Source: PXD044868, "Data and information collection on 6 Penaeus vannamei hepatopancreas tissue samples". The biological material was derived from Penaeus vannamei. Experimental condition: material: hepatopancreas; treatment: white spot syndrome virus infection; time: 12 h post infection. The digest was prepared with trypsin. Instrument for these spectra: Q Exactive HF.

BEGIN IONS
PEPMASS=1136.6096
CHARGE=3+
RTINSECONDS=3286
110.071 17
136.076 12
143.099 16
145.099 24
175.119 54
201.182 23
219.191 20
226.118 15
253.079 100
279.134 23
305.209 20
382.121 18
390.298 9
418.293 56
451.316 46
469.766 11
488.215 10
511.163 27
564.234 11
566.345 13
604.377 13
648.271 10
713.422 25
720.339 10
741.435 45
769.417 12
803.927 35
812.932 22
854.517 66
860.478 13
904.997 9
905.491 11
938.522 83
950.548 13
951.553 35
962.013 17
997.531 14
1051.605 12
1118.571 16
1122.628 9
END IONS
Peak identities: H immonium (110.071); Y immonium (136.076); int(PQ) (226.118); whole tag (305.209); a1 (390.298); b1 (418.293); y1 (451.316); y5(2+) (469.766); int(PQFD) (488.215); y2 (566.345); b2 (604.377); y3 (713.422); b3 (741.435); b11(2+) (769.417); b12-18(2+) (803.927); b12(2+) (812.932); b4 (854.517); b13-18(2+) (860.478); b14(2+) (904.997); y5 (938.522); b5 (951.553); b15(2+) (962.013); b16(2+) (997.531); y6 (1051.605); y7 (1122.628)
Proposed peptides:
1. (itraq8)-IWHIPEGGLTESLANAEYALPQFDK(itraq8)	confident
Modifications: an iTRAQ 8-plex tag on the N-terminus and an iTRAQ 8-plex tag on K25
Elemental formula: C143[13C]14H239N37[15N]2O45
Monoisotopic mass: 3406.8023 Da
Error: +1.4 ppm
Share of listed intensity explained: 62%
Cleavages seen: 16 of 24
From protein: Coronin (C7M84_010869, A0A3R7M3F6)
Protein's organism: Penaeus vannamei
Order not fixed by the main ion series: E6-E11, L13-A14, E17-Y18, P21-Q22